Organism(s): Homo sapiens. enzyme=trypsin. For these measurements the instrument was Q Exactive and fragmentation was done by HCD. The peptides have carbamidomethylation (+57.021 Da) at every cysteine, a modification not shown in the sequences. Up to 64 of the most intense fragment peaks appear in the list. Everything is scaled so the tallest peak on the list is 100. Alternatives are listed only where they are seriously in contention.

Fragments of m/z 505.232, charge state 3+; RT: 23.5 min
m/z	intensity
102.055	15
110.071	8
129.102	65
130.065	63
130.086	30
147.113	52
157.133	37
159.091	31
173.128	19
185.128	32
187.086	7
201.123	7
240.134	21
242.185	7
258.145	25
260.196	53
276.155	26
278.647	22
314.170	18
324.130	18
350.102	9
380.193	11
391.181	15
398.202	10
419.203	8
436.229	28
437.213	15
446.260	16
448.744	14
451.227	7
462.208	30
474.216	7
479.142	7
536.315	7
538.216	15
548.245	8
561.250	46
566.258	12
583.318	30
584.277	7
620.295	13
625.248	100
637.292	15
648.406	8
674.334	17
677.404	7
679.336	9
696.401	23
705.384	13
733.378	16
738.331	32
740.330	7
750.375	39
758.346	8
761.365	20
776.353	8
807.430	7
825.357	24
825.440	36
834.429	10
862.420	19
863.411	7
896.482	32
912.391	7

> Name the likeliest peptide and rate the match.
1. EKASWSSLSM(ox)DEK - 0.99

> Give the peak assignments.
  102.055 a1
  129.102 y1-H2O
  130.086 y1-NH3
  147.113 y1
  159.091 imm W
  187.086 y3-H2O++
  240.134 b2-H2O
  258.145 b2
  276.155 y2
  350.102 internal-SM(ox)D
  391.181 y3
  398.202 b4-H2O
  474.216 y4-CH4SO
  479.142 internal-SM(ox)DE
  538.216 y4
  561.250 y5-CH4SO
  584.277 b5-H2O
  625.248 y5
  674.334 y6-CH4SO
  738.331 y6
  758.346 b7-H2O
  761.365 y7-CH4SO
  776.353 b7
  825.357 y7
  912.391 y8

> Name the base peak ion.
m/z 625.248 is identified as y5, representing the last 5 residues (SMDEK), charge 1+.